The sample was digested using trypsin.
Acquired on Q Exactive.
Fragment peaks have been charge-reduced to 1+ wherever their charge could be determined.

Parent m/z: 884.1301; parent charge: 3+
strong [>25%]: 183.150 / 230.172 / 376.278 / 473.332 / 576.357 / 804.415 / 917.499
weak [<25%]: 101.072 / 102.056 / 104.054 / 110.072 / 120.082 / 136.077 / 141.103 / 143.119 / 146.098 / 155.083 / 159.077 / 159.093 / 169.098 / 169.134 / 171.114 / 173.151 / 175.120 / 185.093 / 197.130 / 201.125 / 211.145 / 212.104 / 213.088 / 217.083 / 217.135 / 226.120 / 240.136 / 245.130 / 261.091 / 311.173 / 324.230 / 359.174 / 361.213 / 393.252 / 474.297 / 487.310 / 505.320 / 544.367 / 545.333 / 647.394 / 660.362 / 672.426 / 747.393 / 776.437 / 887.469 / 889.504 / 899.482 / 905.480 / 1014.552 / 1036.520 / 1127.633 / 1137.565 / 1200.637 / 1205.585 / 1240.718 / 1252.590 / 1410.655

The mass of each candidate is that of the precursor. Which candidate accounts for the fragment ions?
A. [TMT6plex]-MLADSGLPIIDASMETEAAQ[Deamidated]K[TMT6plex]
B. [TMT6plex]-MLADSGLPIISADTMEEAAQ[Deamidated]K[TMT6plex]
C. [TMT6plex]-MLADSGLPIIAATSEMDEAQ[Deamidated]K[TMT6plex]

B, namely [TMT6plex]-MLADSGLPIISADTMEEAAQ[Deamidated]K[TMT6plex]. How many b and y ions does each candidate match? 17 for A, 20 for B and 14 for C.

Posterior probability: 99%
Fragment ions: 376.278 (y1 +K[TMT6plex]), 505.320 (y2 +Q[Deamidated]), 576.357 (y3 +A), 647.394 (y4 +A), 776.437 (y5 +E), 905.480 (y6 +E), 1036.520 (y7 +M), 1137.565 (y8 +T), 1252.590 (y9 +D), 1410.655 (y11 +SA), 361.213 (b1 +[TMT6plex]-M), 474.297 (b2 +L), 545.333 (b3 +A), 660.362 (b4 +D), 747.393 (b5 +S), 804.415 (b6 +G), 917.499 (b7 +L), 1014.552 (b8 +P), 1127.633 (b9 +I), 1240.718 (b10 +I), 487.310 (y2-18), 887.469 (y6-18), 899.482 (b7-18), 889.504 (a7), 143.119 (internal GL-28), 159.077 (internal SA), 171.114 (internal GL), 183.150 (internal LP-28), 201.125 (internal IS), 211.145 (internal LP), 217.083 (internal DT), 261.091 (internal ME), 324.230 (internal LPI), 102.056 (immonium E), 104.054 (immonium M), 230.172 (whole tag)